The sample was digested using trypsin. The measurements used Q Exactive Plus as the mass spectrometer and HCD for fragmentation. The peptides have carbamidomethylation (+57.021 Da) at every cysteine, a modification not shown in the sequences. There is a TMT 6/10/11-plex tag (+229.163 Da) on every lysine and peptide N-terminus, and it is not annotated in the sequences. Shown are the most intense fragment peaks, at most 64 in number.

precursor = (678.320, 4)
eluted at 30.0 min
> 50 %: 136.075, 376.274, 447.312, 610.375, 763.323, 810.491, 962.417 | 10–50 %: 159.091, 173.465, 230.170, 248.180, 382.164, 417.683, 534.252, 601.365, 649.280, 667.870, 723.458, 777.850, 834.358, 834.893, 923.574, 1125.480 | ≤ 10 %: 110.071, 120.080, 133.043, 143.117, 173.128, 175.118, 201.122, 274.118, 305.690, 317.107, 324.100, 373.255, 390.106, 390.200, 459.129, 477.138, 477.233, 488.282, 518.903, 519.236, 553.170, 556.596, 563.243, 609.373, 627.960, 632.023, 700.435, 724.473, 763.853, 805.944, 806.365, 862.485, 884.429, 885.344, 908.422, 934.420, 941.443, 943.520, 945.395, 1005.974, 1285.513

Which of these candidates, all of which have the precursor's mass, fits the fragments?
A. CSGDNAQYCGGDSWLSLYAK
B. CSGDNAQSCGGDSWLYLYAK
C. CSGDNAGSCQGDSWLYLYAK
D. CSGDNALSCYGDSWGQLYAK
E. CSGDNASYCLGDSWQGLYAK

A.

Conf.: confident
Peak assignments:
- y1, 376.274
- y2, 447.312
- y3, 610.375
- y3^2+, 305.690
- y4, 723.458
- y5, 810.491
- y6, 923.574
- b1, 390.200
- b2, 477.233
- b3, 534.252
- b4, 649.280
- b5, 763.323
- b6, 834.358
- b7, 962.417
- b8, 1125.480
- b9, 1285.513
- b7-NH3, 945.395
- a6, 806.365
- a7, 934.420
- int(LS-CO), 173.128
- int(LS), 201.122
- int(SW), 274.118
- int(GGDS), 317.107
- int(YC), 324.100
- int(CGGD), 390.106
- Imm-C(cam), 133.043
- Imm-Y, 136.075
- Imm-W, 159.091
- intact tag, 230.170